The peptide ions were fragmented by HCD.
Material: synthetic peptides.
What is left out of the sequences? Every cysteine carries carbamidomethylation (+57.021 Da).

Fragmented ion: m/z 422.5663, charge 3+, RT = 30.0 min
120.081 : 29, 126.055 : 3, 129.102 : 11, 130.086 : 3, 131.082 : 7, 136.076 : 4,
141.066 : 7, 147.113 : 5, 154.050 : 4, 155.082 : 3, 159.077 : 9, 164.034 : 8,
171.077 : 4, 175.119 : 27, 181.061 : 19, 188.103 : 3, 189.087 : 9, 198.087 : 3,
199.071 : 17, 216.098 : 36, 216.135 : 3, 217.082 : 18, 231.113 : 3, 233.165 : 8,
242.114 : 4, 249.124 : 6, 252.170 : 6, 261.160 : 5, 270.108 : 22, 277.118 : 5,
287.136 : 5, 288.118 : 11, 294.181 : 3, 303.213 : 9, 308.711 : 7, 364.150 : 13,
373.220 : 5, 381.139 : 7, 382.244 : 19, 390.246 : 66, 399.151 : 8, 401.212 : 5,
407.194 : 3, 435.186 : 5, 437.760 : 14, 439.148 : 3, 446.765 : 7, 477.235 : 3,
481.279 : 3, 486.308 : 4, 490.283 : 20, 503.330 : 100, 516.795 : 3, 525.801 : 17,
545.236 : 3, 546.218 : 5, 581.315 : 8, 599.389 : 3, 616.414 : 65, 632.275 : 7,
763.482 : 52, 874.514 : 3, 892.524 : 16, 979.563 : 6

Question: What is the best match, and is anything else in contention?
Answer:
1. SQASEFLLSKR [firm, 99%]

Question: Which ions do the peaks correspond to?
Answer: [(120.081, "imm(F)"), (131.082, "internal AS-28"), (141.066, "internal AS-18"), (159.077, "internal AS"), (175.119, "y1"), (188.103, "a2"), (189.087, "internal SE-28"), (198.087, "b2-18"), (199.071, "b2-17"), (216.098, "b2"), (216.135, "internal SK"), (217.082, "internal SE"), (233.165, "internal FL-28"), (249.124, "internal EF-28"), (252.170, "y4^2+"), (261.160, "internal FL"), (270.108, "b3-17"), (277.118, "internal EF"), (287.136, "b3"), (288.118, "internal ASE"), (303.213, "y2"), (308.711, "y5^2+"), (364.150, "internal SEF"), (373.220, "y3-17"), (382.244, "y6^2+"), (390.246, "y3"), (435.186, "internal ASEF"), (437.760, "y7-18^2+"), (446.765, "y7^2+"), (477.235, "internal SEFL"), (481.279, "y8-18^2+"), (486.308, "y4-17"), (490.283, "y8^2+"), (503.330, "y4"), (516.795, "y9-18^2+"), (525.801, "y9^2+"), (581.315, "y10-17^2+"), (599.389, "y5-17"), (616.414, "y5"), (763.482, "y6"), (874.514, "y7-18"), (892.524, "y7"), (979.563, "y8")]

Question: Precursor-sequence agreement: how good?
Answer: We calculate m/z 422.5665, so the error is -0.4 ppm.

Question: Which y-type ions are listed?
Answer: y1, y2, y3, y4, y5, y6, y7, y8 and y9.

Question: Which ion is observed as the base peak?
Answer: m/z: 503.330 | Ion: y4 | Description: the last 4 residues (LSKR), charge 1+